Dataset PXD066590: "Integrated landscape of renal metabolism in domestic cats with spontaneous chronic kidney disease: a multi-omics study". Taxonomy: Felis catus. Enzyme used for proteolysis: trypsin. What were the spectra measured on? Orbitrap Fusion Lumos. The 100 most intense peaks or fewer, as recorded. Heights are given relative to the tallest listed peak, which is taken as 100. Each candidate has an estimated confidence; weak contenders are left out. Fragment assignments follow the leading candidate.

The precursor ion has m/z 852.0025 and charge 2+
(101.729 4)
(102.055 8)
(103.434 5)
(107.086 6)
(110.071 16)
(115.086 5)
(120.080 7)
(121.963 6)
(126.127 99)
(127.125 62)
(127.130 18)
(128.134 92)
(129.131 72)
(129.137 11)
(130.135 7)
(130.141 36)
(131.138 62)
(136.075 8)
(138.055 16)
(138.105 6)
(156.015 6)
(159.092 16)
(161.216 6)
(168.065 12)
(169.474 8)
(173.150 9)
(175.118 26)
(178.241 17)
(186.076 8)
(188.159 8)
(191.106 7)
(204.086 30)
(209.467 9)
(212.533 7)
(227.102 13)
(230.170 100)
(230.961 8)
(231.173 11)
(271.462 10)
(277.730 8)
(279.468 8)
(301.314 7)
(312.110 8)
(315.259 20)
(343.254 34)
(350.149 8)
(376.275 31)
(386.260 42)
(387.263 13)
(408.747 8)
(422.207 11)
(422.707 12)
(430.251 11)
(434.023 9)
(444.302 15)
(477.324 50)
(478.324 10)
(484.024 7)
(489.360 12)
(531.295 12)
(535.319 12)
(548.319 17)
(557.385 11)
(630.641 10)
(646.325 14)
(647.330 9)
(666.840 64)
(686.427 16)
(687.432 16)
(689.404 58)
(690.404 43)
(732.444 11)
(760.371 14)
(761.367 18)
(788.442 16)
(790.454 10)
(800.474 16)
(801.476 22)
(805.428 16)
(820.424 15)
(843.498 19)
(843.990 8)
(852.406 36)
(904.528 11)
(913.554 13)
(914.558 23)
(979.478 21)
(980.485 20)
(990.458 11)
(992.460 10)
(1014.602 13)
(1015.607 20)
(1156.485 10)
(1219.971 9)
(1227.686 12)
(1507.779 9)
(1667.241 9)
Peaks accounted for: 376.275 y1; 477.324 y2; 689.404 y4; 790.454 y5; 343.254 b1; 444.302 b2; 557.385 b3; 686.427 b4; 800.474 b5; 913.554 b6; 1014.602 b7; 315.259 a1; 102.055 Imm-E; 230.170 tag ion; 126.127 reporter ion; 127.125 reporter ion; 127.130 reporter ion; 128.134 reporter ion; 129.131 reporter ion; 129.137 reporter ion; 130.135 reporter ion; 130.141 reporter ion; 131.138 reporter ion; 231.173 tag ion 13C; 478.324 y2 13C; 690.404 y4 13C
Top hit: [+229.1629]-ITLENLTPDTK[+229.1629]
Probability: 0.99
Competing matches: none close
Mods: a TMT 6/10/11-plex tag on the N-terminus and a TMT 6/10/11-plex tag on K11
Formula: C70[13C]8H133N15[15N]2O24
Error: -0.8 ppm
Matched intensity: 49%
Backbone bonds with an ion: 9 of 10
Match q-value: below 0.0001
Source protein: Collagen type XII alpha 1 chain (COL12A1, A0ABI7XGY5)
Protein positions: 777-787
Organism: Felis catus
Observed mass: 1701.990 Da